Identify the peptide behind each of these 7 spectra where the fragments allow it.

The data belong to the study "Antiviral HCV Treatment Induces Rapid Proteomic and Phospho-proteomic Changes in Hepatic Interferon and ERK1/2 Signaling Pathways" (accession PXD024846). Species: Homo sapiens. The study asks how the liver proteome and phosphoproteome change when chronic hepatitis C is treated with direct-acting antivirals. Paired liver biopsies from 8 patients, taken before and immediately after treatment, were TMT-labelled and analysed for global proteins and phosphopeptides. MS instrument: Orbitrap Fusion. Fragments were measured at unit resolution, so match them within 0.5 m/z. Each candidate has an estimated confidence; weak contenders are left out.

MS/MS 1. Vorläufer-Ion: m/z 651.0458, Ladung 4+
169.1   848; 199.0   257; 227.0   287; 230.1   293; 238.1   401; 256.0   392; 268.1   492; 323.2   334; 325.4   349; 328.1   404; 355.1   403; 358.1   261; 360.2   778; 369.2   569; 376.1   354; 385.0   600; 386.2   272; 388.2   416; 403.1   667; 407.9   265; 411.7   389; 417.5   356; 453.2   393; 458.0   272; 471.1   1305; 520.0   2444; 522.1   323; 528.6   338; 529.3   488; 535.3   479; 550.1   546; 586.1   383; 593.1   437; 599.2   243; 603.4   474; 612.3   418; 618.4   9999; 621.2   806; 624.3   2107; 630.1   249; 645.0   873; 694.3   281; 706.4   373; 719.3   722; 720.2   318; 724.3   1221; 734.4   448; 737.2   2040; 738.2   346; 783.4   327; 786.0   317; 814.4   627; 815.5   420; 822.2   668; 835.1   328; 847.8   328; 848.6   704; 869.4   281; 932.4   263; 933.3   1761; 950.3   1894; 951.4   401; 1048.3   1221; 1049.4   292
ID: no confident match

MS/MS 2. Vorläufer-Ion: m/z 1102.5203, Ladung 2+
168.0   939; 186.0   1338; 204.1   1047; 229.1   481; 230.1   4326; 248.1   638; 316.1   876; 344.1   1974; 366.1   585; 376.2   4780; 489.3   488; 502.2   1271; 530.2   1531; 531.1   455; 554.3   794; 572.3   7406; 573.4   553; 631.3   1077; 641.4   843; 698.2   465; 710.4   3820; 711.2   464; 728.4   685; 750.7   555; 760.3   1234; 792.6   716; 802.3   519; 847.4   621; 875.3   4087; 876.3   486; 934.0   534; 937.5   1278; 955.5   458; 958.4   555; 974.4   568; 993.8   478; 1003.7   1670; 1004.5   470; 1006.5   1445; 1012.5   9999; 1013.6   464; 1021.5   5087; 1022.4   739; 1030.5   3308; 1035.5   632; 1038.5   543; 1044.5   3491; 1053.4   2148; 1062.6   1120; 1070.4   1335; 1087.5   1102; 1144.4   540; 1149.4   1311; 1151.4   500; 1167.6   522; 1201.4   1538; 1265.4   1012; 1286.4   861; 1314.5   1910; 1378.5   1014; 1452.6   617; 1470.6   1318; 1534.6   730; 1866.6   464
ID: [TMT6plex]-NWTEDM[Oxidation]EGGISS[Phospho]PVK[TMT6plex]
How sure: 90%
Other possibilities: [TMT6plex]-NWTEDM[Oxidation]EGGIS[Phospho]SPVK[TMT6plex] (5%)
Positional isomers that this scan does not fully resolve.
Explained peaks under the best match:
168.0   939 (?); 186.0   1338 (?); 204.1   1047 (?); 229.1   481 (?); 230.1   4326 (?); 248.1   638 (?); 316.1   876 (a1); 344.1   1974 (b1); 366.1   585 (?); 376.2   4780 (y1); 489.3   488 (?); 502.2   1271 (a2); 530.2   1531 (b2); 531.1   455 (b2 isotope); 554.3   794 (y3-H2O); 572.3   7406 (y3); 573.4   553 (y3 isotope); 631.3   1077 (b3); 641.4   843 (y4-H3PO4); 698.2   465 (?); 710.4   3820 (?); 711.2   464 (?); 728.4   685 (y5-H3PO4); 750.7   555 (?); 760.3   1234 (b4); 792.6   716 (?); 802.3   519 (?); 847.4   621 (a5); 875.3   4087 (b5); 876.3   486 (b5 isotope); 934.0   534 (?); 937.5   1278 (?); 955.5   458 (y8-H3PO4); 958.4   555 (?); 974.4   568 (?); 993.8   478 (?); 1003.7   1670 (?); 1004.5   470 (?); 1006.5   1445 (?); 1012.5   9999 (?); 1013.6   464 (?); 1021.5   5087 (?); 1022.4   739 (b6); 1030.5   3308 (?); 1035.5   632 (y8-H2O); 1038.5   543 (?); 1044.5   3491 (?); 1053.4   2148 (?); 1062.6   1120 (?); 1070.4   1335 (?); 1087.5   1102 (?); 1144.4   540 (?); 1149.4   1311 (?); 1151.4   500 (b7); 1167.6   522 (?); 1201.4   1538 (?); 1265.4   1012 (b9); 1286.4   861 (?); 1314.5   1910 (?); 1378.5   1014 (b10); 1452.6   617 (?); 1470.6   1318 (?); 1534.6   730 (b12-H3PO4); 1866.6   464 (?)

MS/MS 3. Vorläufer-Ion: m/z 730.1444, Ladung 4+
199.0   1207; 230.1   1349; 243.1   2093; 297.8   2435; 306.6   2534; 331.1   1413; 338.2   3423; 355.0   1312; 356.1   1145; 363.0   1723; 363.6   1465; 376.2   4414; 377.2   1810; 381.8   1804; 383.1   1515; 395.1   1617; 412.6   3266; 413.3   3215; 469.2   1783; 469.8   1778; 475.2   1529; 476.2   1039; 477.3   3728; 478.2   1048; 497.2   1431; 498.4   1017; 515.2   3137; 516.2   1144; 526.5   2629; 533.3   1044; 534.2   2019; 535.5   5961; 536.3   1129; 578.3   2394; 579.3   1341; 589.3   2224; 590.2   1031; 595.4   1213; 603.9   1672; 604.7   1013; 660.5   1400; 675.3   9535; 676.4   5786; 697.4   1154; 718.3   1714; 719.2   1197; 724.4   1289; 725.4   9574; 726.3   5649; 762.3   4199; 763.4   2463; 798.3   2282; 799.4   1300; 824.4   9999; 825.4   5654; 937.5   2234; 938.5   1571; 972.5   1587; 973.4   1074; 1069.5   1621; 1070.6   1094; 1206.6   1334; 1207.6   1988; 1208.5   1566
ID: [TMT6plex]-TPSPLVLEGTIEQSS[Phospho]PPLSPTTK[TMT6plex]
How sure: 55%
Other possibilities: [TMT6plex]-TPSPLVLEGT[Phospho]IEQSSPPLSPTTK[TMT6plex] (25%); [TMT6plex]-TPSPLVLEGTIEQS[Phospho]SPPLSPTTK[TMT6plex] (15%)
Positional isomers that this scan does not fully resolve.
Explained peaks under the best match:
199.0   1207 (?); 230.1   1349 (?); 243.1   2093 (?); 297.8   2435 (?); 306.6   2534 (?); 331.1   1413 (b1); 338.2   3423 (y4 2+); 355.0   1312 (?); 356.1   1145 (?); 363.0   1723 (?); 363.6   1465 (?); 376.2   4414 (y1); 377.2   1810 (?); 381.8   1804 (y5 2+); 383.1   1515 (?); 395.1   1617 (?); 412.6   3266 (b6 2+); 413.3   3215 (?); 469.2   1783 (?); 469.8   1778 (?); 475.2   1529 (?); 476.2   1039 (?); 477.3   3728 (y2); 478.2   1048 (y2 isotope); 497.2   1431 (b3-H2O); 498.4   1017 (?); 515.2   3137 (b3); 516.2   1144 (b3 isotope); 526.5   2629 (?); 533.3   1044 (?); 534.2   2019 (?); 535.5   5961 (y8 2+); 536.3   1129 (?); 578.3   2394 (y3); 579.3   1341 (?); 589.3   2224 (?); 590.2   1031 (?); 595.4   1213 (?); 603.9   1672 (?); 604.7   1013 (?); 660.5   1400 (b11-H2O 2+); 675.3   9535 (y4); 676.4   5786 (?); 697.4   1154 (a5); 718.3   1714 (?); 719.2   1197 (?); 724.4   1289 (?); 725.4   9574 (b5); 726.3   5649 (?); 762.3   4199 (y5); 763.4   2463 (y5 isotope); 798.3   2282 (b13 2+ or y13-H3PO4 2+); 799.4   1300 (?); 824.4   9999 (b6); 825.4   5654 (b6 isotope); 937.5   2234 (b7); 938.5   1571 (b7 isotope); 972.5   1587 (y7); 973.4   1074 (?); 1069.5   1621 (y8); 1070.6   1094 (y8 isotope); 1206.6   1334 (b10-H2O); 1207.6   1988 (?); 1208.5   1566 (?)

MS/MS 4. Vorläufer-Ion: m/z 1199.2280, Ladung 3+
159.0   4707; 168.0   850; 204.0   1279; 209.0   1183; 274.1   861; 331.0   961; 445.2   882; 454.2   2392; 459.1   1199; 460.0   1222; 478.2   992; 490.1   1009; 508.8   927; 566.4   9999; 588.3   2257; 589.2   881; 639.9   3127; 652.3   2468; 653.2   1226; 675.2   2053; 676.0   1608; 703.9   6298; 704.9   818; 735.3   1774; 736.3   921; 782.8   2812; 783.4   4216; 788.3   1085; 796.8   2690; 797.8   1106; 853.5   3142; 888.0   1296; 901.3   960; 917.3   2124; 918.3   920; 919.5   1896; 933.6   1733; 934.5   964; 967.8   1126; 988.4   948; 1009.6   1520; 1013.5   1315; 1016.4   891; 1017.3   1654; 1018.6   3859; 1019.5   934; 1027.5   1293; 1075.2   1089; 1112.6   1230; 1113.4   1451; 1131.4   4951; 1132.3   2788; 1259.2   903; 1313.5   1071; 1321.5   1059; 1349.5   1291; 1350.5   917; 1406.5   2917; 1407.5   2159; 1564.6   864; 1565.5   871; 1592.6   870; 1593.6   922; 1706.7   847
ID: [TMT6plex]-RSDAEEVDFAGWLC[Carbamidomethyl]STIGLNQPST[Phospho]PTHAAGV
How sure: 65%
Other possibilities: [TMT6plex]-RSDAEEVDFAGWLC[Carbamidomethyl]STIGLNQPS[Phospho]TPTHAAGV (25%)
Positional isomers that this scan does not fully resolve.
Explained peaks under the best match:
159.0   4707 (imm(W)); 168.0   850 (?); 204.0   1279 (?); 209.0   1183 (?); 274.1   861 (?); 331.0   961 (?); 445.2   882 (a2); 454.2   2392 (y5); 459.1   1199 (b6 2+); 460.0   1222 (?); 478.2   992 (?); 490.1   1009 (?); 508.8   927 (b7 2+); 566.4   9999 (b8 2+); 588.3   2257 (b3); 589.2   881 (b3 isotope); 639.9   3127 (b9 2+); 652.3   2468 (y7); 653.2   1226 (y7 isotope); 675.2   2053 (b10 2+); 676.0   1608 (?); 703.9   6298 (b11 2+); 704.9   818 (?); 735.3   1774 (y8-H3PO4); 736.3   921 (y8-H3PO4 isotope); 782.8   2812 (?); 783.4   4216 (?); 788.3   1085 (b5); 796.8   2690 (b12 2+); 797.8   1106 (?); 853.5   3142 (b13 2+); 888.0   1296 (?); 901.3   960 (?); 917.3   2124 (b6); 918.3   920 (b6 isotope); 919.5   1896 (y10-H3PO4); 933.6   1733 (b14 2+); 934.5   964 (?); 967.8   1126 (b15-H2O 2+); 988.4   948 (a7); 1009.6   1520 (?); 1013.5   1315 (?); 1016.4   891 (b7); 1017.3   1654 (y10); 1018.6   3859 (b16-H2O 2+); 1019.5   934 (?); 1027.5   1293 (b16 2+); 1075.2   1089 (?); 1112.6   1230 (b18 2+); 1113.4   1451 (b8-H2O); 1131.4   4951 (b8); 1132.3   2788 (b8 isotope); 1259.2   903 (?); 1313.5   1071 (?); 1321.5   1059 (a10); 1349.5   1291 (b10); 1350.5   917 (b10 isotope); 1406.5   2917 (b11); 1407.5   2159 (b11 isotope); 1564.6   864 (?); 1565.5   871 (?); 1592.6   870 (b12); 1593.6   922 (b12 isotope); 1706.7   847 (?)

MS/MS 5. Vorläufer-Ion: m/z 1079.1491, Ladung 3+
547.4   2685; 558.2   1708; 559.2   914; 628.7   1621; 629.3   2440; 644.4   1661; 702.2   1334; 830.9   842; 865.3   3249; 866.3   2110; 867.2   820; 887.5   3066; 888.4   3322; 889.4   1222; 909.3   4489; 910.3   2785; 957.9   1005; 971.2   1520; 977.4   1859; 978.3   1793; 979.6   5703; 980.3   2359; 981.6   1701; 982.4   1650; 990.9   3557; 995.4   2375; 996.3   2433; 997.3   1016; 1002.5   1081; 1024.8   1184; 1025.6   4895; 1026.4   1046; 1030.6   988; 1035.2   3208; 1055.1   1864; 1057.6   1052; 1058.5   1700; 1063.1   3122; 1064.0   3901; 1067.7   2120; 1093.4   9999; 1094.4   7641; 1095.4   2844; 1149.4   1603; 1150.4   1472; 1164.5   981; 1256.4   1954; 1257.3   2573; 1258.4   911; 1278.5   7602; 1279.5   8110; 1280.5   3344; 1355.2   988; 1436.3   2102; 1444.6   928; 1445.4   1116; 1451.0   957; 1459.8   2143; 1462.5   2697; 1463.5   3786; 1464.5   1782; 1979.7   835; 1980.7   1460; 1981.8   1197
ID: no reliable match

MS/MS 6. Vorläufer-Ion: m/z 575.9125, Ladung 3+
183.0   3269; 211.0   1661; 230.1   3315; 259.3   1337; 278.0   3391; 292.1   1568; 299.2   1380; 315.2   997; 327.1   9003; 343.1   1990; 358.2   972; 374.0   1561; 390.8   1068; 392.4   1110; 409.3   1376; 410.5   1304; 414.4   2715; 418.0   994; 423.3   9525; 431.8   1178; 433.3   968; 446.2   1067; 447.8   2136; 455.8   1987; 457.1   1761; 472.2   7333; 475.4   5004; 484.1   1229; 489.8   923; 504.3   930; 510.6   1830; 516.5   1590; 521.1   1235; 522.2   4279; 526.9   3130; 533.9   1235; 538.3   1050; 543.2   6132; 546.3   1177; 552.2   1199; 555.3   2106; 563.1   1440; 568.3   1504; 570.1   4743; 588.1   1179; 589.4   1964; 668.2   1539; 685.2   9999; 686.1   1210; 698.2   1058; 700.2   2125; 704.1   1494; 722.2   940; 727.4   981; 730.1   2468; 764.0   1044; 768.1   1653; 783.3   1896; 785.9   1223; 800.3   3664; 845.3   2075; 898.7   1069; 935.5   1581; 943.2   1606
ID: [TMT6plex]-S[Phospho]FHFDPLSS[Phospho]GSR
How sure: 60%
Other possibilities: [TMT6plex]-S[Phospho]FHFDPLSSGS[Phospho]R (25%); [TMT6plex]-S[Phospho]FHFDPLS[Phospho]SGSR (15%)
Positional isomers that this scan does not fully resolve.
Explained peaks under the best match:
183.0   3269 (?); 211.0   1661 (?); 230.1   3315 (?); 259.3   1337 (?); 278.0   3391 (?); 292.1   1568 (?); 299.2   1380 (?); 315.2   997 (?); 327.1   9003 (?); 343.1   1990 (?); 358.2   972 (?); 374.0   1561 (?); 390.8   1068 (?); 392.4   1110 (y7 2+); 409.3   1376 (?); 410.5   1304 (?); 414.4   2715 (?); 418.0   994 (?); 423.3   9525 (b5-H3PO4 2+); 431.8   1178 (?); 433.3   968 (?); 446.2   1067 (b2-H3PO4); 447.8   2136 (?); 455.8   1987 (?); 457.1   1761 (?); 472.2   7333 (b5 2+ or b6-H3PO4 2+); 475.4   5004 (?); 484.1   1229 (?); 489.8   923 (?); 504.3   930 (?); 510.6   1830 (?); 516.5   1590 (?); 521.1   1235 (?); 522.2   4279 (?); 526.9   3130 (?); 533.9   1235 (?); 538.3   1050 (?); 543.2   6132 (prec-H3PO4 3+); 546.3   1177 (?); 552.2   1199 (?); 555.3   2106 (?); 563.1   1440 (?); 568.3   1504 (?); 570.1   4743 (prec-H2O 3+); 588.1   1179 (?); 589.4   1964 (?); 668.2   1539 (?); 685.2   9999 (?); 686.1   1210 (?); 698.2   1058 (?); 700.2   2125 (?); 704.1   1494 (?); 722.2   940 (?); 727.4   981 (b11-H3PO4 2+); 730.1   2468 (?); 764.0   1044 (?); 768.1   1653 (?); 783.3   1896 (y7); 785.9   1223 (?); 800.3   3664 (?); 845.3   2075 (?); 898.7   1069 (?); 935.5   1581 (?); 943.2   1606 (?)

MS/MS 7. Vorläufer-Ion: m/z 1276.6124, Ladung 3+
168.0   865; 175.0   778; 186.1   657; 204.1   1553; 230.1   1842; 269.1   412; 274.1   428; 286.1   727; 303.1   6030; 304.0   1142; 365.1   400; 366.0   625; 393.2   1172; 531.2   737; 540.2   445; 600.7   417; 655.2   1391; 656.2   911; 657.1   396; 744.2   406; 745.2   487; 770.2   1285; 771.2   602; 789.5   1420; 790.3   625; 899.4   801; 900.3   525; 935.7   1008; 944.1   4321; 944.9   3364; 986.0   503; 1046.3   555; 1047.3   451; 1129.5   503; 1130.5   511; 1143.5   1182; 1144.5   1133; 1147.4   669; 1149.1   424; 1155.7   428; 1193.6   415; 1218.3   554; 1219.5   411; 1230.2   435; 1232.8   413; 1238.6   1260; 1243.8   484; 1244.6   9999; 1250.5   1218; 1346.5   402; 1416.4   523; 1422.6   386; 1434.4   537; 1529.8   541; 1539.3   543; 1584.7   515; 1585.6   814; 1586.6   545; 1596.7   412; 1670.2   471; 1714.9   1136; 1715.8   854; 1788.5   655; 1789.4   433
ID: [TMT6plex]-YFDDEFTAQSITIT[Phospho]PPDRYDSLGLLELDQR
How sure: 75%
Other possibilities: [TMT6plex]-YFDDEFTAQSIT[Phospho]ITPPDRYDSLGLLELDQR (10%); [TMT6plex]-YFDDEFTAQS[Phospho]ITITPPDRYDSLGLLELDQR (10%)
Positional isomers that this scan does not fully resolve.
Explained peaks under the best match:
168.0   865 (?); 175.0   778 (y1); 186.1   657 (?); 204.1   1553 (?); 230.1   1842 (?); 269.1   412 (?); 274.1   428 (?); 286.1   727 (y2-NH3); 303.1   6030 (y2); 304.0   1142 (?); 365.1   400 (a1); 366.0   625 (?); 393.2   1172 (b1); 531.2   737 (y4); 540.2   445 (b2); 600.7   417 (?); 655.2   1391 (b3); 656.2   911 (?); 657.1   396 (?); 744.2   406 (?); 745.2   487 (?); 770.2   1285 (b4); 771.2   602 (b4 isotope); 789.5   1420 (y13 2+); 790.3   625 (?); 899.4   801 (b5); 900.3   525 (b5 isotope); 935.7   1008 (y16-NH3 2+); 944.1   4321 (y16 2+); 944.9   3364 (?); 986.0   503 (?); 1046.3   555 (b6); 1047.3   451 (b6 isotope); 1129.5   503 (b7-H2O); 1130.5   511 (?); 1143.5   1182 (y10); 1144.5   1133 (?); 1147.4   669 (b7); 1149.1   424 (y20-H3PO4 2+); 1155.7   428 (?); 1193.6   415 (?); 1218.3   554 (b8); 1219.5   411 (b8 isotope); 1230.2   435 (?); 1232.8   413 (?); 1238.6   1260 (?); 1243.8   484 (?); 1244.6   9999 (?); 1250.5   1218 (?); 1346.5   402 (b9); 1416.4   523 (?); 1422.6   386 (b23-H3PO4 2+); 1434.4   537 (?); 1529.8   541 (y26 2+); 1539.3   543 (?); 1584.7   515 (b25 2+); 1585.6   814 (?); 1586.6   545 (?); 1596.7   412 (?); 1670.2   471 (?); 1714.9   1136 (?); 1715.8   854 (?); 1788.5   655 (?); 1789.4   433 (?)